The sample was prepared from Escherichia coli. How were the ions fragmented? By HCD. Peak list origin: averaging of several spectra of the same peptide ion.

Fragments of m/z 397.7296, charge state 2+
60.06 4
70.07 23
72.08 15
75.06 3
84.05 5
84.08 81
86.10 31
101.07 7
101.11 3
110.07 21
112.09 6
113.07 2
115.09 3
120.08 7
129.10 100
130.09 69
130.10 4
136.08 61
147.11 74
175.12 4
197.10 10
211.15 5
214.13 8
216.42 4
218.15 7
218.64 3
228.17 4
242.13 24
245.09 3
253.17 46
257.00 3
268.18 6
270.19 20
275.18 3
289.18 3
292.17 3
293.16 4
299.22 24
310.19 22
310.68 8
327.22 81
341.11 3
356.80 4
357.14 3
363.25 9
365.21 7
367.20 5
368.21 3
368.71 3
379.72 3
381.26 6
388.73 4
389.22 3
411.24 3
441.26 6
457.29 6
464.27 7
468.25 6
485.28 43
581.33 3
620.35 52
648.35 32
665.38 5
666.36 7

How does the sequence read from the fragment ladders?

Since the precursor at m/z 397.7296 has charge 2+, its neutral mass is 793.445 Da.

y ladder as read from the C-terminus, with water plus a proton (19.018) as the base:
y1 147.11: +128.09 = K
y3 367.20: +220.09 = a gap consistent with G + Y
y4 468.25: +101.05 = T
y5 581.33: +113.08 = L/I
Gap from the last y ion to MH+: 213.12 = a gap consistent with G + R, or N + V

b-ion series, N-terminus onward, starting at 1.007 (a proton):
b2 214.13: +213.12 = a gap consistent with G + R, or N + V
b3 327.22: +113.09 = L/I
b5 485.28: +158.06 = a gap consistent with A + S, or G + T
b6 648.35: +163.07 = Y
From the final b ion to the whole peptide (MH+ minus water): 128.09 = K

Joining the ladders at b 485.28 and y 367.20: 57.02 = G

These steps get as far as [gap 213.12]LTGYK, leaving the gaps open. Mass does not tell L from I, so L stands for either.

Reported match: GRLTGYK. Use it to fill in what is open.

The gap of 213.12 is GR, calculated 213.123.
Peptide mass: 793.445 Da (calculated).

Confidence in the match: 0.98
Interpreted peaks:
147.11  y1
367.20  y3
468.25  y4
581.33  y5
214.13  b2
327.22  b3
485.28  b5
648.35  b6
129.10  y1-H2O
130.09  y1-NH3
292.17  y2-H2O
197.10  b2-NH3
411.24  b4-NH3
299.22  a3
457.29  a5
620.35  a6
388.73  p-H2O++
389.22  p-NH3++
270.19  RL internal
84.08  immonium K-NH3
86.10  immonium L/I
101.11  immonium K
112.09  immonium R-NH3
136.08  immonium Y
368.21  y3 M+1